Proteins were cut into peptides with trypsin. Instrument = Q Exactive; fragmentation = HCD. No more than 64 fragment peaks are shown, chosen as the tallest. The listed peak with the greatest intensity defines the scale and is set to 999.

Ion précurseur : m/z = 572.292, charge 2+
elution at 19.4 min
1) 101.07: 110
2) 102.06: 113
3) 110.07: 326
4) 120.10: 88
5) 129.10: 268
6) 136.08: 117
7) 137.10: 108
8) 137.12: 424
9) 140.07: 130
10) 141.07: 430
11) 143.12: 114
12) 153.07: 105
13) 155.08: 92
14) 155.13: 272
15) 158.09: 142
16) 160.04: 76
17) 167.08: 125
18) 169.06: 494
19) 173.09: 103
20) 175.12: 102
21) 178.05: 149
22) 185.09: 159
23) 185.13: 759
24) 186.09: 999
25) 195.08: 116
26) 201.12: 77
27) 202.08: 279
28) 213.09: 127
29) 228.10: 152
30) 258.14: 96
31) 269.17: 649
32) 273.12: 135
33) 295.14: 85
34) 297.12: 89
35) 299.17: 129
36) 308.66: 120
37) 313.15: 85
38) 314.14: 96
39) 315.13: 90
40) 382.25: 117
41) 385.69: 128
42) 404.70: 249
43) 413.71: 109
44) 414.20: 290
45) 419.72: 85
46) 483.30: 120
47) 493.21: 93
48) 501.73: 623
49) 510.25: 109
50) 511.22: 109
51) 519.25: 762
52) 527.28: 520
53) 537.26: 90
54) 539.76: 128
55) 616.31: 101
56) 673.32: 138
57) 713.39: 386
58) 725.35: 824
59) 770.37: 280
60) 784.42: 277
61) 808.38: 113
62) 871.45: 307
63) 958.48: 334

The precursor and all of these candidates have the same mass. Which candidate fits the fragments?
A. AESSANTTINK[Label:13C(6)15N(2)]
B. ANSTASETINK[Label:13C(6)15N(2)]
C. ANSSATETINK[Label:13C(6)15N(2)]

ANSSATETINK[Label:13C(6)15N(2)], labeled C.

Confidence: 99%
Marked peaks: 186.09: b2; 269.17: y2; 169.06: b2-NH3; 137.12: y1-H2O; 713.39: y6; 958.48: y9; 871.45: y8; 784.42: y7; 155.13: y1; 158.09: a2; 273.12: b3; 483.30: y4; 382.25: y3; 102.06: E immonium